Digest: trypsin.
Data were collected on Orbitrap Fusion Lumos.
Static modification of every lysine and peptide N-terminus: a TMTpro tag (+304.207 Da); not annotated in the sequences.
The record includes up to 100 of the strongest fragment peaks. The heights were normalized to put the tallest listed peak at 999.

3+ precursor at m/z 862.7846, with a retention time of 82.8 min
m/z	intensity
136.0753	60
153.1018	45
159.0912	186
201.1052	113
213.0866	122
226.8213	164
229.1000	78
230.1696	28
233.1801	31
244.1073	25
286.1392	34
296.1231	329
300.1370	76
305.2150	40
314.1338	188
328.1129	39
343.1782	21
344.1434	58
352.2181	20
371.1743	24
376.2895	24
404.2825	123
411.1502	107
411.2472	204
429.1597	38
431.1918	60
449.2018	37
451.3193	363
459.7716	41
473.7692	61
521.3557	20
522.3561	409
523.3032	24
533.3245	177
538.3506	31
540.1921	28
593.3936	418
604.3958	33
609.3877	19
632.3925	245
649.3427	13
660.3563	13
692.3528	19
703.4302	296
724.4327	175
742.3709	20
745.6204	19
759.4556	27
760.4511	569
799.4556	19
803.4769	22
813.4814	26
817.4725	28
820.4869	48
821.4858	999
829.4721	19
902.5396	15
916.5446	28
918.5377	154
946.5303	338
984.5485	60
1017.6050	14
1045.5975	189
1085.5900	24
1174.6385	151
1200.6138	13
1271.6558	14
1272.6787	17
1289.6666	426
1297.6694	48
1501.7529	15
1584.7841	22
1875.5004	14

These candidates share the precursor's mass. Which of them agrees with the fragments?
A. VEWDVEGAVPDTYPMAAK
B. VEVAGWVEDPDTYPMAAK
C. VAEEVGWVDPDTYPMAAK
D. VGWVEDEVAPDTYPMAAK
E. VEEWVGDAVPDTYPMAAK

Best fit: B
Matched fragment ions of the b and y series: 15 for A, 21 for B, 15 for C, 14 for D and 15 for E.

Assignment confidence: very strong, 99%
Ions assigned:
451.3193 y1
522.3561 y2
593.3936 y3
724.4327 y4
821.4858 y5
411.2472 y5(2+)
984.5485 y6
1085.5900 y7
1200.6138 y8
1297.6694 y9
649.3427 y9(2+)
404.2825 b1
533.3245 b2
632.3925 b3
703.4302 b4
760.4511 b5
946.5303 b6
1045.5975 b7
1174.6385 b8
1289.6666 b9
1501.7529 b11
1271.6558 b9-H2O
1584.7841 b12-H2O
376.2895 a1
604.3958 a3
918.5377 a6
1017.6050 a7
201.1052 internal PM-CO
213.0866 internal DP
229.1000 internal PM
244.1073 internal GW
296.1231 internal PDT-H2O
300.1370 internal PMA
314.1338 internal PDT
328.1129 internal DPD
343.1782 internal GWV
344.1434 internal VED
371.1743 internal PMAA
429.1597 internal DPDT
136.0753 immonium Y
159.0912 immonium W
305.2150 whole tag